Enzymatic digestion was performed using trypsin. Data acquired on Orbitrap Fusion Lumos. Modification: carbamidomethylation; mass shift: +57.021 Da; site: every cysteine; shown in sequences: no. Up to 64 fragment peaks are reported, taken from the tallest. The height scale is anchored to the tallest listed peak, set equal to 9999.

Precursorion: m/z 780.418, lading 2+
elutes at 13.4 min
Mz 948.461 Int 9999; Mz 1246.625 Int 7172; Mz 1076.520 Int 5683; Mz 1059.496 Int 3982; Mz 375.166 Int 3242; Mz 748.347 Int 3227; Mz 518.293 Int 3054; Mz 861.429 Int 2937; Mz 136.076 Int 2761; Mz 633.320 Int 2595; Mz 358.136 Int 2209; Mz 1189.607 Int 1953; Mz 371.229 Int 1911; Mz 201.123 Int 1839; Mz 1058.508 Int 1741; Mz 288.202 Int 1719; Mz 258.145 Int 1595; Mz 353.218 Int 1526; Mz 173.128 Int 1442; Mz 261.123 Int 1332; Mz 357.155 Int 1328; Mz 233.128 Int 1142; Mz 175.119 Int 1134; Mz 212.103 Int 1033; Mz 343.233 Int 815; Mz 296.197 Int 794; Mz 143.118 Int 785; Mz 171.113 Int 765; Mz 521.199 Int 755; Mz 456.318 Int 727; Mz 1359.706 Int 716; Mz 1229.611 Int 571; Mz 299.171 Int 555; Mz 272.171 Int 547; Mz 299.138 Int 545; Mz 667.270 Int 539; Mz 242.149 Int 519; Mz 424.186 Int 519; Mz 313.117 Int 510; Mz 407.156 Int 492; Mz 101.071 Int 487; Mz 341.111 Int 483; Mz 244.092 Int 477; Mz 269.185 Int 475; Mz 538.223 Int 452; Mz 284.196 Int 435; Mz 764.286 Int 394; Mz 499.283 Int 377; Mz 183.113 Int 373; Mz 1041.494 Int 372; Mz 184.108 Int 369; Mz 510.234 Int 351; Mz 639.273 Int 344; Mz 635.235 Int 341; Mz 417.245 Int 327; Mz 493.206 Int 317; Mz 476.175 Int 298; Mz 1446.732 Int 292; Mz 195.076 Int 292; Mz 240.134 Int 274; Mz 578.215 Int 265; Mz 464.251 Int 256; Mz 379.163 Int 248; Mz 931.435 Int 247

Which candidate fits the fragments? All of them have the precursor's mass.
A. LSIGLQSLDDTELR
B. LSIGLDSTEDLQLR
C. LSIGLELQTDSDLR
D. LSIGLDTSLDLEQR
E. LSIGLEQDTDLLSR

Candidate A, LSIGLQSLDDTELR. Series b and y, matched ions: 15 for A, 9 for B, 9 for C, 8 for D and 8 for E.

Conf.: 99%
Ions assigned:
y(8) 948.461
y(11) 1246.625
y(9) 1076.520
y(9)-NH3 1059.496
y(6) 748.347
y(4) 518.293
y(7) 861.429
y(5) 633.320
y(10) 1189.607
b(4) 371.229
b(2) 201.123
y(9)-H2O 1058.508
y(2) 288.202
int. SIG 258.145
b(4)-H2O 353.218
a(2) 173.128
y(1) 175.119
a(4) 343.233
b(3)-H2O 296.197
int. IG-CO 143.118
int. IG 171.113
y(12) 1359.706
int. GLQ 299.171
int. LQ 242.149
immonium Q 101.071
int. IGL 284.196
b(2)-H2O 183.113
y(3) 417.245
y(13) 1446.732
int. SIG-H2O 240.134
y(8)-NH3 931.435